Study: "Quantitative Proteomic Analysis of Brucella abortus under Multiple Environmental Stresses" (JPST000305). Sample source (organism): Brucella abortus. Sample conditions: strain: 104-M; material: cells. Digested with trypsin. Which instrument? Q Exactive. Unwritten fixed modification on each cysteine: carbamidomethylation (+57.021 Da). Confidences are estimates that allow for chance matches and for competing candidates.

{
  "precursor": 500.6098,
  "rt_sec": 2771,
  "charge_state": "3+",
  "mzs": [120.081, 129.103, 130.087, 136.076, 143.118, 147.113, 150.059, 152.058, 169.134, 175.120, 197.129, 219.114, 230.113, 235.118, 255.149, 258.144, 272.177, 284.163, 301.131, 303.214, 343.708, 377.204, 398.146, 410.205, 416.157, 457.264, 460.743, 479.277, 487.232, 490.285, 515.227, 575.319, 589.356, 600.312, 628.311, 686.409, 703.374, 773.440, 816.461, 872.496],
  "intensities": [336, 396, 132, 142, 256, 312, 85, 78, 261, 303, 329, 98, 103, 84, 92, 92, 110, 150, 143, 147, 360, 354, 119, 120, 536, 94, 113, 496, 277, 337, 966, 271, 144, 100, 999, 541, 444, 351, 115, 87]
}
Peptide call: HYDVIVSPVITEK
Reliability: confident
Lower-ranked matches: none close
Modifications: none
Elemental formula: C69H110N16O21
Calculated monoisotopic mass: 1498.8031 Da
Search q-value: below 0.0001
Organism: Brucella abortus
Neutral mass: 1498.808 Da
Order not fixed by the main ion series: H1-Y2, T11-E12
Peak labels: {"y1-H2O": 129.103, "y1-NH3": 130.087, "imm(Y)": 136.076, "y1": 147.113, "int. PV-CO": 169.134, "int. PV": 197.129, "y2-H2O": 258.144, "int. VSP": 284.163, "b2": 301.131, "y6²⁺": 343.708, "y3": 377.204, "b3-H2O": 398.146, "b3": 416.157, "a4": 487.232, "y4": 490.285, "b4": 515.227, "y5": 589.356, "a5": 600.312, "b5": 628.311, "y6": 686.409, "y7": 773.440}